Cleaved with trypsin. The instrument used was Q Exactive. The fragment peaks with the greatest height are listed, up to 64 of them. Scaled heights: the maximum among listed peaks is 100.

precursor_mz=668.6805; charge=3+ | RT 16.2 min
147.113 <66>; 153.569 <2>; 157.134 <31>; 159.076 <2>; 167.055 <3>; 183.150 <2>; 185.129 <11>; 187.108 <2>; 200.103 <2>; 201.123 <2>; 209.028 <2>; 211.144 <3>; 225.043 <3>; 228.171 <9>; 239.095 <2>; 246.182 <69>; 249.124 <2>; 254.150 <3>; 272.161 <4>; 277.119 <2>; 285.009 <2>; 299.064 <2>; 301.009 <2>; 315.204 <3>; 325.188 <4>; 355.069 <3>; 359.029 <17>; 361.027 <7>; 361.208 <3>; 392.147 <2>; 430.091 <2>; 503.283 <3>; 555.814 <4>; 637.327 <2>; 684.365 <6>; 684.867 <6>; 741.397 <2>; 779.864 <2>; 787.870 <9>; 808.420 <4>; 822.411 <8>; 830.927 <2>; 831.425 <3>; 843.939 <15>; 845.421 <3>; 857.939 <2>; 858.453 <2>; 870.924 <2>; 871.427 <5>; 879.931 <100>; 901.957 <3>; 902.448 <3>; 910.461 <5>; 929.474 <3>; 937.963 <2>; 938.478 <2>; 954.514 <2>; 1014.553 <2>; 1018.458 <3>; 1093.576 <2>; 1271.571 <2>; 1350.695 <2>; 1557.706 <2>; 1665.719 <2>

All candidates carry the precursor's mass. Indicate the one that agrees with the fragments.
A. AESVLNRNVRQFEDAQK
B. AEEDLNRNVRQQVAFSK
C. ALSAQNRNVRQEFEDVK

Best fit: C
The counts of b and y ions that match are 2 for A, 2 for B and 15 for C.

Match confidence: confident, 99%
Marked peaks: 147.11 = y1; 157.13 = a2; 159.08 = int. SA; 185.13 = b2; 200.10 = int. AQ; 201.12 = int. LS; 228.17 = y2-H2O; 246.18 = y2; 249.12 = int. EF-CO; 254.15 = b3-H2O; 272.16 = b3; 277.12 = int. EF; 325.19 = b4-H2O; 361.21 = y3; 392.15 = int. FED; 555.81 = b10²⁺; 637.33 = y5; 684.37 = b12²⁺; 684.87 = b12²⁺+i; 741.40 = b7; 822.41 = b14²⁺; 831.43 = y13²⁺; 857.94 = y14-H2O²⁺; 870.92 = b15-H2O²⁺; 871.43 = b15-NH3²⁺; 879.93 = b15²⁺; 901.96 = y15-NH3²⁺; 910.46 = y15²⁺; 929.47 = b16²⁺; 954.51 = b9; 1093.58 = b10-NH3; 1350.70 = b12-NH3